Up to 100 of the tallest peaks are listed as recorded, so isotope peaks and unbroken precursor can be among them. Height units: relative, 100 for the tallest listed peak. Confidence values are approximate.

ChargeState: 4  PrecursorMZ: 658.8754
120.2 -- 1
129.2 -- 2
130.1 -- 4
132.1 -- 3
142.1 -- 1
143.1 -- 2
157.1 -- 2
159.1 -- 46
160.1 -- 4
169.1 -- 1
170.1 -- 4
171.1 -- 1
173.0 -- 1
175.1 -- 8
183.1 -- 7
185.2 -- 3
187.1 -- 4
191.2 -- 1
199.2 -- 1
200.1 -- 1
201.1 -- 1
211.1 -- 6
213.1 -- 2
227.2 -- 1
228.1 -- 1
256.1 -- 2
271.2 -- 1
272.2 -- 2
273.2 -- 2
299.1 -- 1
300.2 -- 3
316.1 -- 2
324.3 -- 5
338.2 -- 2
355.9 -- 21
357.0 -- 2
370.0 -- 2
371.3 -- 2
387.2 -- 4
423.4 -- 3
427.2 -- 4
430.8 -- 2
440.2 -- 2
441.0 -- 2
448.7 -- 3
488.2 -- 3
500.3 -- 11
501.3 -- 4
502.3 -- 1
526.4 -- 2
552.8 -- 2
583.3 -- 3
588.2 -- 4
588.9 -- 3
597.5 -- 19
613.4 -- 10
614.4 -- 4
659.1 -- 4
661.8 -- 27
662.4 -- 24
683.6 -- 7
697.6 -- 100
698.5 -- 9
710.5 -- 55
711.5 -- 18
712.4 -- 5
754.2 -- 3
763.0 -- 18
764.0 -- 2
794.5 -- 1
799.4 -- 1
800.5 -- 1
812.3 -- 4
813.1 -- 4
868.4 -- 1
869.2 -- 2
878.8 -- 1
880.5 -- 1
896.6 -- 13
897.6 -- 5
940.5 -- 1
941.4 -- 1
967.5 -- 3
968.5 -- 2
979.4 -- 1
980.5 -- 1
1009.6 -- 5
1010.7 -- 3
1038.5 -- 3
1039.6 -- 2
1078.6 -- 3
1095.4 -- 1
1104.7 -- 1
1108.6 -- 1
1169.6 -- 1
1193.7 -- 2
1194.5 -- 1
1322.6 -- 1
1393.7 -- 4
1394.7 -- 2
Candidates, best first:
1. AFHAVRPLSVDEAMVLWPLLVLR (99%)
Chemical formula: C124H198N32O29S
Mass error: +0.1 ppm
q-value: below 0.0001
Source protein: Aminotransferase class-III (MSMEG_5211, A0R2R8)
Residues: 285-307
Identified fragments:
y1	175.1
y3	387.2
y4	500.3
y5	613.4
y6	710.5
y6++	355.9
y7	896.6
y8	1009.6
b4	427.2
b5	526.4
b10	1078.6
b11	1193.7
b11++	597.5
b12++	661.8
b13	1393.7
b13++	697.6
b14++	763.0
b15++	812.3
b3-H2O	338.2
imm W	159.1
y4 isotope	501.3
y5 isotope	614.4
y6 isotope	711.5
y7 isotope	897.6
b11 isotope	1194.5
b13 isotope	1394.7

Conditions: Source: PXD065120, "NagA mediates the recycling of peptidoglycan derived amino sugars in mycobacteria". Origin (species): Mycolicibacterium smegmatis. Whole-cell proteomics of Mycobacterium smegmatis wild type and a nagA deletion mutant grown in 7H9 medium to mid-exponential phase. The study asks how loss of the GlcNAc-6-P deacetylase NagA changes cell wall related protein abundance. Sample details: material: whole cells; medium: Middlebrook 7H9; time: mid-exponential phase (OD600 0.8); genotype: nagA deletion mutant. The proteins had been digested by trypsin. Note that the instrument was Orbitrap Fusion. The fragment scans are low resolution (about ±0.5 m/z).